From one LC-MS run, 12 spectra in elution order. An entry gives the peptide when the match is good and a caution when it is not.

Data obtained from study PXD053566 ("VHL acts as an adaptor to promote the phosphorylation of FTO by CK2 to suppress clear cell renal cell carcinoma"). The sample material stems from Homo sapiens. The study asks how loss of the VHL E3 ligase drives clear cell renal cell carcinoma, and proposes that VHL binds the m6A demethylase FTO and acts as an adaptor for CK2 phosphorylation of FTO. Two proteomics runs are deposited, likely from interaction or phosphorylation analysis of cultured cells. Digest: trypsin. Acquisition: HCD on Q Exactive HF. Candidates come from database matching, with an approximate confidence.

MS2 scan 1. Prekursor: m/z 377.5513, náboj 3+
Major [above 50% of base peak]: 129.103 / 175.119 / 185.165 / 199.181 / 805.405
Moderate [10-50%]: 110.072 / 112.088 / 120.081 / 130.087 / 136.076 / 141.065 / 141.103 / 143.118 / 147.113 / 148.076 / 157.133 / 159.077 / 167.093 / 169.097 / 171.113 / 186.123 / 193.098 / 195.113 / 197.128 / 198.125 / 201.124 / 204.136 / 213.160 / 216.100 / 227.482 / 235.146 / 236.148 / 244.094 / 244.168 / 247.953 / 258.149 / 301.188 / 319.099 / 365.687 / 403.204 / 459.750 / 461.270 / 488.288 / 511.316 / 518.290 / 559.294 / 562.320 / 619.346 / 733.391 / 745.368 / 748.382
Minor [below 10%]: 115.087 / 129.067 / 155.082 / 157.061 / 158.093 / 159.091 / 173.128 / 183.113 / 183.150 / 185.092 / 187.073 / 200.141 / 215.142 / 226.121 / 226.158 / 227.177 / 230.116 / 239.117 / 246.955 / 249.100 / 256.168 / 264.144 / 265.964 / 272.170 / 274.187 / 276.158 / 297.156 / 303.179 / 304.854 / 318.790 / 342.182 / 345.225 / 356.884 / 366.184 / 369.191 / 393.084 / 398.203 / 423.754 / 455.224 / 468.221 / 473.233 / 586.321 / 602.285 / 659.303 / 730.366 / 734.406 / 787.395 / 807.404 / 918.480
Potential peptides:
#1 VLLGE[Carbamidomethyl]TGKEK - low
#2 VLLGETGK[Carbamidomethyl]EK - very low
These differ only in where the modification sits.
Precursor neutral mass: 1129.632 Da
Assignments, assuming the first:
185.165  a2+
129.103  y1-H2O+
805.405  y7+
147.113  y1+
130.087  y1-NH3+
213.160  b2+
562.320  y5+
459.750  y8++
403.204  y7++
365.687  y6-H2O++
258.149  y2-H2O+
748.382  y6+
461.270  y4+
473.233  E[Carbamidomethyl]TGK internal
918.480  y8+
366.184  y6-NH3++
787.395  y7-H2O+
730.366  y6-H2O+
276.158  y2+

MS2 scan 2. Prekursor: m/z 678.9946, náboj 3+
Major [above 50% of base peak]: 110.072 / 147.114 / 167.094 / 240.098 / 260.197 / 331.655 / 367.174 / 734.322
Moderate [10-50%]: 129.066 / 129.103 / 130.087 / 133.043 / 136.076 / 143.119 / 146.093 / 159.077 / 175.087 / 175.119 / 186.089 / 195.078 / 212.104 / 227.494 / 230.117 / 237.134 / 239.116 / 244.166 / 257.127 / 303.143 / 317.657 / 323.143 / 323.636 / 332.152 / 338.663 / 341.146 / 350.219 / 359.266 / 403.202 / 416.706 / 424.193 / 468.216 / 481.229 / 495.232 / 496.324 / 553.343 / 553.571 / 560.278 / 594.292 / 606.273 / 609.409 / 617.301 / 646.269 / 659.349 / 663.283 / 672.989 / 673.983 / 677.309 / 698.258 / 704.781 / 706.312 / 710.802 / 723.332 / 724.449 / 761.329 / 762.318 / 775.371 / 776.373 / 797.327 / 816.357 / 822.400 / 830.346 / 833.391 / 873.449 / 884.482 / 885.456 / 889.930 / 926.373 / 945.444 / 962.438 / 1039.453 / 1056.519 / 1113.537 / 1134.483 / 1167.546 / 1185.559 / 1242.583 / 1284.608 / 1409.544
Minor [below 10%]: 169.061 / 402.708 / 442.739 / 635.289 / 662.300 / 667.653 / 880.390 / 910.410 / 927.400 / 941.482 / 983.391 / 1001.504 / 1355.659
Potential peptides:
#1 QQTQH[Carbamidomethyl]AVEGDC[Carbamidomethyl]DIHVLK - fairly high
Modifications: carbamidomethylation on H5 and carbamidomethylation on C11
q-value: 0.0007
Protein: Alpha-2-HS-glycoprotein (AHSG, P12763)
Precursor neutral mass: 2033.962 Da
Order taken from the database: T3-Q4, G9-D10
Assignments:
110.072  H immonium
331.655  b5-H2O++
734.322  b6-NH3+
240.098  b2-NH3+
367.174  b6-H2O++
147.114  y1+
260.197  y2+
704.781  b12-H2O++
833.391  b7-NH3+
129.103  y1-H2O+
496.324  y4+
1185.559  y10+
663.283  b5-NH3+
1056.519  y9+
332.152  b5-NH3++
672.989  precursor-H2O+++
761.329  b13-H2O++
359.266  y3+
130.087  y1-NH3+
609.409  y5+
237.134  HV internal
468.216  b4-H2O+
416.706  b7-H2O++
884.482  y7+
775.371  y13++
962.438  b8-NH3+
830.346  b14-NH3++
424.193  TQH[Carbamidomethyl] internal
350.219  IHV internal
341.146  b3-NH3+
481.229  b8-H2O++
1167.546  y10-H2O+
1284.608  y11+
724.449  y6+
495.232  TQH[Carbamidomethyl]A internal
1134.483  b10-NH3+
239.116  b2-H2O+
257.127  b2+
945.444  y16-NH3++
1409.544  b12-NH3+
889.930  y15++
133.043  C(cam) immonium
1355.659  y12+
442.739  y7++
662.300  b5-H2O+

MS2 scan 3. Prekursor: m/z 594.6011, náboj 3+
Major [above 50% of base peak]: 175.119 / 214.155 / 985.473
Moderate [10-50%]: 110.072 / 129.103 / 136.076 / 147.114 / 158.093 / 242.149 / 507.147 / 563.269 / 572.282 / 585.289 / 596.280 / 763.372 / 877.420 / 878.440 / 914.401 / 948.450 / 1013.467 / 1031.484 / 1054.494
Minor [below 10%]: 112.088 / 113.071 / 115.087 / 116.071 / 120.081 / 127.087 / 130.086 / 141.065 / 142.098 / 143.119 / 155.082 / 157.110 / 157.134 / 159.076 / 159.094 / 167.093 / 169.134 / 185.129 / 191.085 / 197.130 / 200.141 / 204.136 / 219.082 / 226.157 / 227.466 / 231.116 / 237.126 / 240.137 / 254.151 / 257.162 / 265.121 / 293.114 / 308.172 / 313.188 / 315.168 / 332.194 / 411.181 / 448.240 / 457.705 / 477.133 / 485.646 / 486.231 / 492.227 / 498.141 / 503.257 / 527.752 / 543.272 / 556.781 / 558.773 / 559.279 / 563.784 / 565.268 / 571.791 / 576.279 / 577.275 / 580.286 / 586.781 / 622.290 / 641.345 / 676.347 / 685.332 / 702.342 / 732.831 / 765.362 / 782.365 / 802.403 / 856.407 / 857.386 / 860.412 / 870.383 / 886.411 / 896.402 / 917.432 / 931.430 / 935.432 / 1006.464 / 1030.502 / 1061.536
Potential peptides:
#1 M[Oxidation]AVSWHHDENLVD[Carbamidomethyl]R - low
#2 M[Oxidation]AVSWHHDE[Carbamidomethyl]NLVDR - very low
These differ only in where the modification sits.
Precursor neutral mass: 1780.781 Da
Assignments, assuming the first:
175.119  y1+
158.093  y1-NH3+
596.280  y9++
110.072  H immonium
1054.494  y8+
191.085  a2+
112.088  R-NH3 immonium
917.432  y7+
732.831  y11++
527.752  y8++
219.082  b2+
254.151  b3-CH4SO+
802.403  y6+
782.365  y12++
411.181  SWH internal
159.094  W immonium
157.110  y1-H2O+
155.082  b2-CH4SO+

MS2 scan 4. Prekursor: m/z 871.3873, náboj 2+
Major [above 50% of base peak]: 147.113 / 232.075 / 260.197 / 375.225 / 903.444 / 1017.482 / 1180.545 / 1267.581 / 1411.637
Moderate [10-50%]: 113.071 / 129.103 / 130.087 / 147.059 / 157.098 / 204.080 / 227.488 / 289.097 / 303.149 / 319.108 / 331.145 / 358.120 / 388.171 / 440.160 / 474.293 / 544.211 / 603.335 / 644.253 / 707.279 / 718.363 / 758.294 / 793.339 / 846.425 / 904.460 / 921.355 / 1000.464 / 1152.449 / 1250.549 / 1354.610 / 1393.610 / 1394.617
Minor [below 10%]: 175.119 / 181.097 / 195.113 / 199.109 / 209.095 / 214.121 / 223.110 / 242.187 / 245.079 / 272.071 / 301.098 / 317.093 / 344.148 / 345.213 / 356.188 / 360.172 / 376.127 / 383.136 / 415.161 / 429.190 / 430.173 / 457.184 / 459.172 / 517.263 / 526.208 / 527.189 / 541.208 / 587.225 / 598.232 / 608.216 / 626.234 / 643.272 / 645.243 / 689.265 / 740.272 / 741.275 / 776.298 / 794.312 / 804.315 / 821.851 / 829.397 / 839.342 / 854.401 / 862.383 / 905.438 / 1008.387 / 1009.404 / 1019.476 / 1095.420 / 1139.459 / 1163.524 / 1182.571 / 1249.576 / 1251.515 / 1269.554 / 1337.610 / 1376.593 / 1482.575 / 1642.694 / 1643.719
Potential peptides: no reliable match
Precursor neutral mass: 1740.760 Da

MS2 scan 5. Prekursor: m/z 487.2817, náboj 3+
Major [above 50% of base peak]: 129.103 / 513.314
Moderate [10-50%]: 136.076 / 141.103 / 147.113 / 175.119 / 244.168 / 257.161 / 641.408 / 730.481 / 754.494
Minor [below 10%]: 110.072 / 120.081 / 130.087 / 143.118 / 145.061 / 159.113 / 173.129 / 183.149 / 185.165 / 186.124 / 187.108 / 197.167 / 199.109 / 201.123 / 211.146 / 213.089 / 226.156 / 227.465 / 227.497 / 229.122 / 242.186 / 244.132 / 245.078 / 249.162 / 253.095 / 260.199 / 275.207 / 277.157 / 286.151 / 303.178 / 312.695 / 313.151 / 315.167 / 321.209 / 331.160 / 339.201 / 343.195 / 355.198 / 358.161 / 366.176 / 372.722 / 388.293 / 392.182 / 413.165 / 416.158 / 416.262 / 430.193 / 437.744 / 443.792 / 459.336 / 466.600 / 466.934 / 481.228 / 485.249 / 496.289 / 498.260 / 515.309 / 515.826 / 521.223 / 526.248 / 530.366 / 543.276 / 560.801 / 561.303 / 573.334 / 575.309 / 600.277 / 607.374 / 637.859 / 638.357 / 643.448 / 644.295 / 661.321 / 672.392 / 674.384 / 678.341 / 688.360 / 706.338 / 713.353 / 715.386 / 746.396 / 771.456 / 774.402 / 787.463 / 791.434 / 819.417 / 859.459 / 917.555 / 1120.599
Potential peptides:
#1 [Carbamidomethyl]-KEDLYLKPIQR - low
#2 KE[Carbamidomethyl]DLYLKPIQR - very low
#3 K[Carbamidomethyl]EDLYLKPIQR - very low
These differ only in where the modification sits.
Protein: Elongation factor 2 (EEF2, P13639)
Precursor neutral mass: 1458.823 Da
Assignments, assuming the first:
513.314  y4+
257.161  y4++
641.408  y5+
136.076  Y immonium
175.119  y1+
754.494  y6+
706.338  b5+
416.262  y3+
638.357  y10++ isotope
543.276  b4+
303.178  y2+
186.124  b1+
637.859  y10++
496.289  y4-NH3+
358.161  EDL internal
526.248  b4-NH3+
678.341  a5+
819.417  b6+
413.165  b3-NH3+
791.434  a6+
286.151  y2-NH3+
573.334  y9++
321.209  y5++
392.182  DLY internal
917.555  y7+
430.193  b3+
521.223  EDLY internal
515.826  y8++
339.201  PIQ internal
312.695  y5-NH3++
315.167  b2+

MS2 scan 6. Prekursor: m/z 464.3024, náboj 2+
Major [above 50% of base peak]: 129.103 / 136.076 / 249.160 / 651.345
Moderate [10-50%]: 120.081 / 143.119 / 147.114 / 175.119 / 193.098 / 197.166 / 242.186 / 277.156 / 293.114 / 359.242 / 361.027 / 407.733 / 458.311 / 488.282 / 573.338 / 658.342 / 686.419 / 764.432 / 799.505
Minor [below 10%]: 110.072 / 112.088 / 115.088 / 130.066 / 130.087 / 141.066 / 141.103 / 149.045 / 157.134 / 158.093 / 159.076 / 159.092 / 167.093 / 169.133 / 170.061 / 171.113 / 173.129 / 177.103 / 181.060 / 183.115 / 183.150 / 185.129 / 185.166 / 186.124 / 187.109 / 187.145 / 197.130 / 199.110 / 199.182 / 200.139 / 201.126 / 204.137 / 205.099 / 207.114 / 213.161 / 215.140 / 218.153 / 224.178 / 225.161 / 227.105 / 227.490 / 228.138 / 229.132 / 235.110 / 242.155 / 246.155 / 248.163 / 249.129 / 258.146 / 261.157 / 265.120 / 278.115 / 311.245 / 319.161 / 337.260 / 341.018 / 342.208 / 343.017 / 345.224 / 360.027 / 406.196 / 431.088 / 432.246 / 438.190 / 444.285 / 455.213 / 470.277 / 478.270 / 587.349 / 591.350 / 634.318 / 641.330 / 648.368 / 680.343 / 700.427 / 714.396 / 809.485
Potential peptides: unassigned
Precursor neutral mass: 926.590 Da

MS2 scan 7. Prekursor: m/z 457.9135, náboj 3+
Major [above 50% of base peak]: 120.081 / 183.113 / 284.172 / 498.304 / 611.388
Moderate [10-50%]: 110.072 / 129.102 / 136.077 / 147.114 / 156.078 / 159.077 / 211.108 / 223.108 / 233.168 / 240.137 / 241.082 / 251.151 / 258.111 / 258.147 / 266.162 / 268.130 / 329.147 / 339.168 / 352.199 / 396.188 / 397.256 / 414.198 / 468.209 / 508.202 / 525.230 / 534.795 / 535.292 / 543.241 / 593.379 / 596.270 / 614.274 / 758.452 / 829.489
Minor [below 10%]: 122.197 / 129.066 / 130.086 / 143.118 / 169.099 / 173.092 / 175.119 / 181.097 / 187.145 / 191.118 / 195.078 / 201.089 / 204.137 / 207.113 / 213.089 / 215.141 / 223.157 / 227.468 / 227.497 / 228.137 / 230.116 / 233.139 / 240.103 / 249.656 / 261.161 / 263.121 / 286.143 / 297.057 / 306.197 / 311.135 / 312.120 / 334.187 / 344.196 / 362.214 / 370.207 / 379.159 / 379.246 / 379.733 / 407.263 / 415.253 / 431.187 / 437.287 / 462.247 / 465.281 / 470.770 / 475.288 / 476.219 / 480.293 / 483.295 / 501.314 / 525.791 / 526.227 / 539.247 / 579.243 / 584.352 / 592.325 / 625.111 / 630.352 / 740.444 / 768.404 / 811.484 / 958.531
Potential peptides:
#1 [Carbamidomethyl]-EVQEAFLTLHK - low
#2 E[Carbamidomethyl]VQEAFLTLHK - very low
These differ only in where the modification sits.
Precursor neutral mass: 1370.719 Da
Assignments, assuming the first:
120.081  F immonium
498.304  y4+
284.172  y2+
611.388  y5+
110.072  H immonium
266.162  y2-H2O+
758.452  y6+
258.111  QE internal
525.230  b4-H2O+
329.147  QEA internal
397.256  y3+
258.147  a2+
596.270  b5-H2O+
159.077  a1+
352.199  TLH internal
396.188  b3-H2O+
147.114  y1+
543.241  b4+
268.130  b2-H2O+
829.489  y7+
251.151  LH internal
535.292  y9-NH3++
129.102  y1-H2O+
614.274  b5+
414.198  b3+
534.795  y9-H2O++
593.379  y5-H2O+
480.293  y4-H2O+
286.143  b2+
465.281  LTLH internal
130.086  y1-NH3+
230.116  QE-CO internal
306.197  y5++
311.135  QEA-H2O internal
379.733  y6++
223.157  LH-CO internal
379.246  y3-H2O+
958.531  y8+
215.141  LT internal
249.656  y4++
470.770  y8-H2O++
740.444  y6-H2O+
187.145  LT-CO internal
415.253  y7++
811.484  y7-H2O+
334.187  TLH-H2O internal
261.161  FL internal
475.288  FLTL internal
173.092  EA-CO internal
201.089  EA internal

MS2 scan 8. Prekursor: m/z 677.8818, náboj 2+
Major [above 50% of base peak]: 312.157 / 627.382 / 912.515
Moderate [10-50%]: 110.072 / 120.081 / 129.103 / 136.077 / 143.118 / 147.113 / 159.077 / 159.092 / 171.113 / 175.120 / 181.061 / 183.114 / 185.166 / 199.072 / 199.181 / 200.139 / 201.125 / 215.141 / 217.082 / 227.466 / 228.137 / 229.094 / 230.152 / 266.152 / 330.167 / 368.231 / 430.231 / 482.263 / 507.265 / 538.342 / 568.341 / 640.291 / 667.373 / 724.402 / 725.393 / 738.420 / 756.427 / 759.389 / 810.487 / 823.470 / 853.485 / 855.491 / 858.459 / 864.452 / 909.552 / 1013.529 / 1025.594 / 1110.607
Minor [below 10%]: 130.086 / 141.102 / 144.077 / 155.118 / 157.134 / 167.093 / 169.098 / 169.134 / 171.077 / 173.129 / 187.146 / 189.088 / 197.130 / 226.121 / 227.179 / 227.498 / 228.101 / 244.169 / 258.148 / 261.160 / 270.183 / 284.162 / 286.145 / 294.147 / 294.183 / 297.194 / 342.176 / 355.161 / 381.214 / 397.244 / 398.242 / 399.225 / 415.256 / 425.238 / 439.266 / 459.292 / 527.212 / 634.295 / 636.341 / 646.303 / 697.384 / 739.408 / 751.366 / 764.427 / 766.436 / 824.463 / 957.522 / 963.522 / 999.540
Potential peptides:
#1 LGVQVVITDPE[Carbamidomethyl]K - very low
Precursor neutral mass: 1353.749 Da
Assignments:
129.103  y1-H2O+
430.231  y3+
143.118  a2+
147.113  y1+
858.459  y7+
171.113  b2+
759.389  y6+
270.183  b3+
646.303  y5+
130.086  y1-NH3+
957.522  y8+
381.214  b4-NH3+
398.242  b4+

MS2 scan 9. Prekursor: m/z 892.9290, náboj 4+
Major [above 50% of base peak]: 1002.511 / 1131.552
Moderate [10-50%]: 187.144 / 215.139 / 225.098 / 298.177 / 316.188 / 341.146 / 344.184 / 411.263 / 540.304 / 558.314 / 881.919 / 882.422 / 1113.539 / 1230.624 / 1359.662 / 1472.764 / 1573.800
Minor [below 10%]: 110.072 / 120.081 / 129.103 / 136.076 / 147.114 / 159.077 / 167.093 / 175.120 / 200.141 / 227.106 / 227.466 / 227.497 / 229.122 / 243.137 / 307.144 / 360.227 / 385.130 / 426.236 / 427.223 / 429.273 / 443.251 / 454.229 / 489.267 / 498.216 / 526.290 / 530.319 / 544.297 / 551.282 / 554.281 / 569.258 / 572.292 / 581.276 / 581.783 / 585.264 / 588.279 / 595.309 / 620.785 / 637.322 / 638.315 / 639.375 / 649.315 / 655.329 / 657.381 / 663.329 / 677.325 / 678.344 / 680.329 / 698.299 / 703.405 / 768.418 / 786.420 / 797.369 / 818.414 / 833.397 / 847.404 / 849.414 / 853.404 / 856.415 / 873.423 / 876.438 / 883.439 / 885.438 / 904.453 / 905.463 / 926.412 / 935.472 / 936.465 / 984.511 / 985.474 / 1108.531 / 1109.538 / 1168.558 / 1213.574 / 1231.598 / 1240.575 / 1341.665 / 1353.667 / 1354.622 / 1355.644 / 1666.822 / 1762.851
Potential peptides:
#1 SHC[Carbamidomethyl]IAEVEKDAIPENLPPLTADFAED[Carbamidomethyl]KDVC[Carbamidomethyl]K - very low
#2 SHC[Carbamidomethyl]IAEVEKDAIPENLPPLTADFAEDKD[Carbamidomethyl]VC[Carbamidomethyl]K - very low
#3 SHC[Carbamidomethyl]IAEVEKDAIPENLPPLTAD[Carbamidomethyl]FAEDKDVC[Carbamidomethyl]K - very low
#4 SHC[Carbamidomethyl]IAEVEKDAIPENLPPLTADFAE[Carbamidomethyl]DKDVC[Carbamidomethyl]K - very low
These differ only in where the modification sits.
Precursor neutral mass: 3567.687 Da
Assignments, assuming the first:
882.422  y15++ isotope
881.919  y15++
225.098  b2+
1354.622  y11+
585.264  b10++
147.114  y1+
129.103  y1-H2O+
620.785  b11++
1108.531  y19++
120.081  F immonium
1353.667  b12+
385.130  b3+
1762.851  y15+
797.369  b7+
569.258  b5+
110.072  H immonium
698.299  b6+
1240.575  b11+
1168.558  y9+
926.412  b8+
498.216  b4+
833.397  y14++
873.423  y15-NH3++
307.144  y2+
588.279  y15+++
677.325  b12++
847.404  b15++

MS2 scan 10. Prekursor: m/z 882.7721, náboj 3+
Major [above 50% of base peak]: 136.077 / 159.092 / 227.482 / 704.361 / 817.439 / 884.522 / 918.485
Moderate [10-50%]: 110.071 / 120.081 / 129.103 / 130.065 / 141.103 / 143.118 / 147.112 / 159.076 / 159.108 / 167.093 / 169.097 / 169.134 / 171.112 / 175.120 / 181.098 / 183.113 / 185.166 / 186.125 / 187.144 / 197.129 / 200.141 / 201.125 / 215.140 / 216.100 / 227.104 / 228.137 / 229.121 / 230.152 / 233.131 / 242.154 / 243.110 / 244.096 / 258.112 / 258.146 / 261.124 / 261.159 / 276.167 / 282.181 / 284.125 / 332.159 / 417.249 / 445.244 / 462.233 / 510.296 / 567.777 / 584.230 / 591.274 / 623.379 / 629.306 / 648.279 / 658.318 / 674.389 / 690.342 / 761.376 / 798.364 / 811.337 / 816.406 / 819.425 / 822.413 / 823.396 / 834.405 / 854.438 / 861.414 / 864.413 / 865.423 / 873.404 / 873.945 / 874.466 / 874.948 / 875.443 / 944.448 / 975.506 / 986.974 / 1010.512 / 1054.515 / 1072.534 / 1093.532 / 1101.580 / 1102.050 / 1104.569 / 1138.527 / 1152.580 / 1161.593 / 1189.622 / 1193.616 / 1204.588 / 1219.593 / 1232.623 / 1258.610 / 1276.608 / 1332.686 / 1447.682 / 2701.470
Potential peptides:
#1 YPALTKPE[Carbamidomethyl]NQDIDWTLLEGETR - low
#2 YPALTKPENQD[Carbamidomethyl]IDWTLLEGETR - very low
#3 YPALTKPENQDID[Carbamidomethyl]WTLLEGETR - very low
These differ only in where the modification sits.
Precursor neutral mass: 2645.294 Da
Assignments, assuming the first:
136.077  Y immonium
159.092  W immonium
817.439  y7+
918.485  y8+
704.361  y6+
462.233  y4+
1219.593  y10+
175.120  y1+
591.274  y5+
233.131  a2+
1104.569  y9+
276.167  y2+
332.159  b3+
261.124  b2+
282.181  PAL internal
658.318  y11-NH3++
986.974  y16++
674.389  b6+
1332.686  y11+
1193.616  y20++
445.244  b4+
1054.515  b9-NH3+
417.249  a4+
243.110  b2-H2O+

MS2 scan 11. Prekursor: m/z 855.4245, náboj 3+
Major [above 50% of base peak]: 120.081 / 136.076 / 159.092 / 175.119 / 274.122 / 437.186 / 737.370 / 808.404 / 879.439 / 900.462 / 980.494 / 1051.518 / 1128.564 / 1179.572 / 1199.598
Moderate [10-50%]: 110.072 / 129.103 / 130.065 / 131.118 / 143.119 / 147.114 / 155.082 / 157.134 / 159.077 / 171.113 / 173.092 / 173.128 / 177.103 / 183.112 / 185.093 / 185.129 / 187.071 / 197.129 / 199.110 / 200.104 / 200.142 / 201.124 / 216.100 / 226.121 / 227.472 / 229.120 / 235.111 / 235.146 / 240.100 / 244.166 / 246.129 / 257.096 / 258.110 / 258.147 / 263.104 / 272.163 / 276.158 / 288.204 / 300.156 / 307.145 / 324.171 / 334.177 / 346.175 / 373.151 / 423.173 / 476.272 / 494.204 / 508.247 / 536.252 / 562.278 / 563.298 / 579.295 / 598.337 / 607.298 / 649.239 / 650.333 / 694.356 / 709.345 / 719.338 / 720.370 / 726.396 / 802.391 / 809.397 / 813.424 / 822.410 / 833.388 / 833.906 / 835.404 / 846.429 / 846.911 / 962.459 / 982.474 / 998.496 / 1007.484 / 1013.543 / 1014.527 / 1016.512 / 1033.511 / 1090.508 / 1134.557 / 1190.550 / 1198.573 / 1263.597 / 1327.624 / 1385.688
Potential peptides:
#1 AVTLHD[Carbamidomethyl]QGTAQWADLSSQFYLR - very low
#2 AVTLH[Carbamidomethyl]DQGTAQWADLSSQFYLR - very low
These differ only in where the modification sits.
Precursor neutral mass: 2563.252 Da
Assignments, assuming the first:
159.092  W immonium
980.494  b9+
879.439  b8+
900.462  y7+
1128.564  y9+
1051.518  b10+
1199.598  y10+
120.081  F immonium
1179.572  b11+
175.119  y1+
136.076  Y immonium
813.424  y6+
1013.543  y8+
143.119  a2+
1033.511  b10-H2O+
962.459  b9-H2O+
159.077  GT internal
1385.688  y11+
110.072  H immonium
201.124  VT internal
171.113  b2+
373.151  WAD internal
300.156  ADL internal
726.396  y5+
694.356  b6+
173.128  VT-CO internal
183.112  VT-H2O internal
173.092  TA internal
200.104  AQ internal
244.166  a3+
598.337  y4+
288.204  y2+
229.120  DL internal
216.100  SQ internal
272.163  b3+
187.071  AD internal
822.410  b7+
1090.508  y18++
155.082  TA-H2O internal

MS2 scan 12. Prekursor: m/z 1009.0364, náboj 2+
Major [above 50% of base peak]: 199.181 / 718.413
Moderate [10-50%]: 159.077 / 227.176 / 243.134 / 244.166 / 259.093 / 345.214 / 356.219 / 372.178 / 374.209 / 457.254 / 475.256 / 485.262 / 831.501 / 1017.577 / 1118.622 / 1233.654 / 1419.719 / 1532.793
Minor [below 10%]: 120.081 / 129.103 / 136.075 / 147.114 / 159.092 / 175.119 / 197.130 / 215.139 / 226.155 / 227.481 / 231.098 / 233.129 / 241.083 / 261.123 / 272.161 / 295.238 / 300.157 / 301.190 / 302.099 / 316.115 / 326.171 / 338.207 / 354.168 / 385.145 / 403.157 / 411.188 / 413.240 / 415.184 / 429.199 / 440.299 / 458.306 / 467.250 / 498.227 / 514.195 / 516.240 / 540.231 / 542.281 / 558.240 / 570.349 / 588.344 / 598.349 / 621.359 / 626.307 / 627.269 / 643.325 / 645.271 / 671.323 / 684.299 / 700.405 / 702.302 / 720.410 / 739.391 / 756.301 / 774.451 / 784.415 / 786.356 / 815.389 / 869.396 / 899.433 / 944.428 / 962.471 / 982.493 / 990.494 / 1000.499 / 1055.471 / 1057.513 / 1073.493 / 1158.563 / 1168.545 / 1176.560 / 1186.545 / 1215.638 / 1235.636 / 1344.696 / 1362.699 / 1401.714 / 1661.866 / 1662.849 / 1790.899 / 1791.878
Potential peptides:
#1 LLEELE[Carbamidomethyl]DTWLPYLTPK - fairly high
Modifications: carbamidomethylation on E6
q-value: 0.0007
Protein: Alpha-ketoglutarate-dependent dioxygenase FTO (FTO, Q9C0B1)
Precursor neutral mass: 2016.058 Da
Order taken from the database: none
Assignments:
718.413  y6+
199.181  a2+
227.176  b2+
244.166  y2+
1233.654  y10+
345.214  y3+
485.262  b4+
1419.719  y11+
372.178  LEE internal
831.501  y7+
475.256  PYLT internal
356.219  b3+
259.093  EE internal
1017.577  y8+
1118.622  y9+
243.134  LE internal
374.209  LPY internal
1532.793  y12+
261.123  PY internal
700.405  y6-H2O+
411.188  ELE[Carbamidomethyl]-H2O internal
215.139  LT internal
429.199  ELE[Carbamidomethyl] internal
300.157  LE[Carbamidomethyl] internal
226.155  y2-H2O+
458.306  y4+
147.114  y1+
558.240  EELE[Carbamidomethyl] internal
1661.866  y13+
570.349  a5+
354.168  LEE-H2O internal
1000.499  b8+
598.349  b5+
415.184  LE[Carbamidomethyl]D internal
233.129  PY-CO internal
241.083  EE-H2O internal
302.099  E[Carbamidomethyl]D internal
129.103  y1-H2O+
1215.638  y10-H2O+
1168.545  b9-H2O+
272.161  LE[Carbamidomethyl]-CO internal
784.415  b6+
1186.545  b9+
1790.899  y14+
467.250  b4-H2O+
231.098  EE-CO internal
899.433  b7+
159.092  W immonium
1401.714  y11-H2O+
1158.563  a9+
621.359  y5+
338.207  b3-H2O+
197.130  LT-H2O internal
136.075  Y immonium